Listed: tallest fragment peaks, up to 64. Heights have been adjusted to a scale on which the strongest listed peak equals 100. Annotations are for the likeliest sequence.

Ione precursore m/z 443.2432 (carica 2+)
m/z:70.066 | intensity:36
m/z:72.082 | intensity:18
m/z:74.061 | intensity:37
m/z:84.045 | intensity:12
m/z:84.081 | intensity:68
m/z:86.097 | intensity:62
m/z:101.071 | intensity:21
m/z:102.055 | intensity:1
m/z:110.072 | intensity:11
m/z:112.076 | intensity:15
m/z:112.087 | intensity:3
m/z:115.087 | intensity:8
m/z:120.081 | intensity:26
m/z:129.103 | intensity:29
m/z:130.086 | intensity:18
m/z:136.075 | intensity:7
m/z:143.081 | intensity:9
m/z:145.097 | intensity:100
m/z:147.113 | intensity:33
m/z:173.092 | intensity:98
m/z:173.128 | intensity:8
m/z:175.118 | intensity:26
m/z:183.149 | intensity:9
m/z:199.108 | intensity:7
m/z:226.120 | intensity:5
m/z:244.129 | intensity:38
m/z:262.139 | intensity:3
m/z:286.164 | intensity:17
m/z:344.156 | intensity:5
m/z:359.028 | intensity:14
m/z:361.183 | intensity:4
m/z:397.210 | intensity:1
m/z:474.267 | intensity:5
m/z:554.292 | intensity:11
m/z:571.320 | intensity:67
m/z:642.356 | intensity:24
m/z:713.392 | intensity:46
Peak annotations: 70.07 imm P, 74.06 a1+, 86.10 imm L/I, 112.09 imm R-NH3, 115.09 internal AA-CO, 143.08 internal AA, 145.10 a2+, 173.09 b2+, 175.12 y1+, 226.12 b3-H2O+, 244.13 b3+, 286.16 y4++, 344.16 y2-NH3+, 361.18 y2+, 397.21 internal PIE[+57.0215], 474.27 y3+, 554.29 y4-NH3+, 571.32 y4+, 642.36 y5+, 713.39 y6+
Ranked matches:
* TAAAPIE[+57.0215]R, 0.90
Modifications: carbamidomethylation on E7
Molecular formula: C37H64N12O13
Calculated monoisotopic mass: 884.4716 Da
Explained intensity: 67%
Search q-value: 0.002
Measured neutral mass: 884.472 Da
Residues whose order the peaks leave open: T1-A2

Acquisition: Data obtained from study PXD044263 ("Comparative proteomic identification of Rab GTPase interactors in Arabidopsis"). The specimen is from Arabidopsis thaliana. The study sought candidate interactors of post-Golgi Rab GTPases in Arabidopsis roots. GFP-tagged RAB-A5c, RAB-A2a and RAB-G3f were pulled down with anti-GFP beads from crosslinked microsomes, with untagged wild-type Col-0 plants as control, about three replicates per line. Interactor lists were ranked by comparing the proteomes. Recorded for this sample: strain: Col-0; material: roots; treatment: naphthyl acetic acid; dose: 5 µM; time: 3 days after treatment (17 days growth); medium: 0.3x Murashige and Skoog, 1% sucrose, liquid; extract: anti-GFP co-immunoprecipitation of crosslinked microsomes. enzyme=trypsin. Instrument = Q Exactive.